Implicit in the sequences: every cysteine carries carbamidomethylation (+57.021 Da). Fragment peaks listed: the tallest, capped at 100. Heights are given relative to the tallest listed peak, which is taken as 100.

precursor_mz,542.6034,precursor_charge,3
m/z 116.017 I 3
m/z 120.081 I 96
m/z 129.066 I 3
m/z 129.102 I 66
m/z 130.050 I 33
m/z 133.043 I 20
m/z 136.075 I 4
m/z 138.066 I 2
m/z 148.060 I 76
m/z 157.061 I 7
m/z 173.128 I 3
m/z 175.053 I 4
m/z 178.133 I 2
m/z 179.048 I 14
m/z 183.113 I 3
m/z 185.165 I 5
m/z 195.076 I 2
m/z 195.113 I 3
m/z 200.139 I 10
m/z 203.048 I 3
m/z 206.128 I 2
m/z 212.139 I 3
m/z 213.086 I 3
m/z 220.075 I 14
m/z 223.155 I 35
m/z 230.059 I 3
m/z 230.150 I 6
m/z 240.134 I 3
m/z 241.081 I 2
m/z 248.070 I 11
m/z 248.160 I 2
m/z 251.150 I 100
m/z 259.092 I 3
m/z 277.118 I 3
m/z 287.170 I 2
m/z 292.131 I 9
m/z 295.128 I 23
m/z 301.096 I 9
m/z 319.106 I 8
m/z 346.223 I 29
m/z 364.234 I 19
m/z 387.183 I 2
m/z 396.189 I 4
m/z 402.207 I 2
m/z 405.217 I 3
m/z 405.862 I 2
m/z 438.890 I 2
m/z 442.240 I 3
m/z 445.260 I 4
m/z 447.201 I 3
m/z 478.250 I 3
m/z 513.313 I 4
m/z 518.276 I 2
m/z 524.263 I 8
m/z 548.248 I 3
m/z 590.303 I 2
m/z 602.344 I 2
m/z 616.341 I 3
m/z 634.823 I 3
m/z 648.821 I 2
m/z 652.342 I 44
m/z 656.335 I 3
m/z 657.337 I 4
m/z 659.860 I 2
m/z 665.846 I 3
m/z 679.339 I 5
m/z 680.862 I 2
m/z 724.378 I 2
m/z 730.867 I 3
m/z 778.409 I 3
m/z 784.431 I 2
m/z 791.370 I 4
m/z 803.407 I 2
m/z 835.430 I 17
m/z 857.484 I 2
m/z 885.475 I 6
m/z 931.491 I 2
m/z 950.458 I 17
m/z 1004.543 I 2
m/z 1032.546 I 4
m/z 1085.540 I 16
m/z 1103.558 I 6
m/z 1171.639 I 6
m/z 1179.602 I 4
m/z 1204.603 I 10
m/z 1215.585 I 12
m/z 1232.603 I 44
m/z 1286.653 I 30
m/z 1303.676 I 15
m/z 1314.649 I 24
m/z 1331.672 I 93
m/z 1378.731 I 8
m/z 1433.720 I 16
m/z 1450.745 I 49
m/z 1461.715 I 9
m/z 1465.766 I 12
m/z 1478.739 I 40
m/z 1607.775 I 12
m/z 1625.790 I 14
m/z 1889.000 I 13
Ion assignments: 148.060 [y1]; 295.128 [y2]; 679.339 [y5]; 778.409 [y6]; 835.430 [y7]; 950.458 [y8]; 1179.602 [y10]; 590.303 [y10²⁺]; 1378.731 [y12]; 1465.766 [y13]; 248.070 [b2]; 319.106 [b3]; 447.201 [b4]; 548.248 [b5]; 791.370 [b7]; 396.189 [b7²⁺]; 1103.558 [b10]; 1232.603 [b11]; 1331.672 [b12]; 1478.739 [b13]; 130.050 [y1-H2O]; 277.118 [y2-H2O]; 680.862 [y12-H2O²⁺]; 724.378 [y13-H2O²⁺]; 230.059 [b2-H2O]; 301.096 [b3-H2O]; 387.183 [b7-H2O²⁺]; 1215.585 [b11-NH3]; 1314.649 [b12-NH3]; 657.337 [b12-H2O²⁺]; 1461.715 [b13-NH3]; 730.867 [b13-H2O²⁺]; 133.043 [a1]; 220.075 [a2]; 1204.603 [a11]; 1303.676 [a12]; 1450.745 [a13]; 1625.790 [prec]; 200.139 [internal-AK]; 212.139 [internal-KT-H2O]; 230.150 [internal-KT]; 287.170 [internal-SAK]; 442.240 [internal-GVRE]; 120.081 [imm(F)]
Proposed sequence: CSAKTKDGVREVFE - 99%
PTMs: only the fixed ones | Formula: C68H112N20O24S | Calculated mass: 1624.7879 Da | Precursor mass error: +0.3 ppm | Cleavages seen: 13 of 13 | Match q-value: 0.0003 | Residues whose order the peaks leave open: none

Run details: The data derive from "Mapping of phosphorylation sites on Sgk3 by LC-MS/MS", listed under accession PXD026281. This sample is of Homo sapiens origin. The study maps phosphorylation sites on recombinant human Sgk3 kinase purified from two expression hosts, insect Sf9 cells and human HEK 293T cells, to check stimulation loop, turn motif and hydrophobic motif phosphorylation. Each purified protein was digested with GluC and analysed by LC-MS/MS. Affinity- and ion-exchange-purified Sgk3 was reduced, alkylated with iodoacetamide, digested with GluC in urea/ammonium bicarbonate, and desalted on C18 stagetips. Nano-LC on a C18 column with a 60 min gradient, then data-dependent HCD on a Q Exactive HF or HF-X. Recorded for this sample: strain: HEK 293T cells (expression host); material: purified recombinant Sgk3 protein; extract: GluC digest. Proteins were proteolysed with Glu-C. Processing: isotope clusters collapsed and converted to charge 1; other peaks left as measured.